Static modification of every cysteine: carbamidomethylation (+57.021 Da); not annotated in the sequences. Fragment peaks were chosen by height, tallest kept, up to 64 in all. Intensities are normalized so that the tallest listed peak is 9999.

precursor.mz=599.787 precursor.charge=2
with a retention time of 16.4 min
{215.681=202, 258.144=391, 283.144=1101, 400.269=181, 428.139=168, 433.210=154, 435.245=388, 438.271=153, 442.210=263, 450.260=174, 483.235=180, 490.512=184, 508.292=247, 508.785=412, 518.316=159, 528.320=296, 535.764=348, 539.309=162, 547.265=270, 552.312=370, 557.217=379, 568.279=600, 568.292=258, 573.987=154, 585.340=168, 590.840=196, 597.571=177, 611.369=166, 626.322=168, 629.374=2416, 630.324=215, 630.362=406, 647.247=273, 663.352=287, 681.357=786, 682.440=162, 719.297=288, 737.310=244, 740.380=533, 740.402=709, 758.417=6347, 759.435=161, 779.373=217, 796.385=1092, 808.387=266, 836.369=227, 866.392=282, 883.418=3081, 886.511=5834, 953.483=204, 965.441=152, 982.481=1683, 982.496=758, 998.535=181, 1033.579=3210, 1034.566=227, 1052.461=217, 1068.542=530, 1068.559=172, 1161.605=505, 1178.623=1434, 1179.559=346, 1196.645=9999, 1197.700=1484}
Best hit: SEVSDENKYK (99%)
Modified residues: none
Matched intensity: 18%
Measured neutral mass: 1197.559 Da
Residues whose order the peaks leave open: S1-E2, K8-Y9
Ion assignments:
y7-H2O^2	433.210
y3	438.271
y7^2	442.210
y8-NH3^2	483.235
y9-H2O^2	547.265
y4	552.312
b6	647.247
y5-H2O	663.352
y5	681.357
y6-NH3	779.373
y6	796.385
y7-NH3	866.392
y7	883.418
y8-NH3	965.441
y8	982.481
b9	1052.461
Looks chimeric with: YFKETQRPK, 2+, precursor 598.83. Ions: y3 400.269, b4 568.279, y5 629.374, y6 758.417, y7 886.511, b7 953.483, y8 1033.579

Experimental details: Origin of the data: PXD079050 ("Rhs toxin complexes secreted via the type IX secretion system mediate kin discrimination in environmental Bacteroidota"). The sample was prepared from Chryseobacterium nematophagum. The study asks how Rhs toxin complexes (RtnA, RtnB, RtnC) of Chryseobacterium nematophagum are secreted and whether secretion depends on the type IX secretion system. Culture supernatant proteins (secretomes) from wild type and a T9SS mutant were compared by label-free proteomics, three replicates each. Conditions of this sample: material: culture supernatant (secreted proteins); time: overnight culture; extract: TCA precipitation. Proteins were digested with trypsin. The mass spectrometer used for acquisition was timsTOF HT.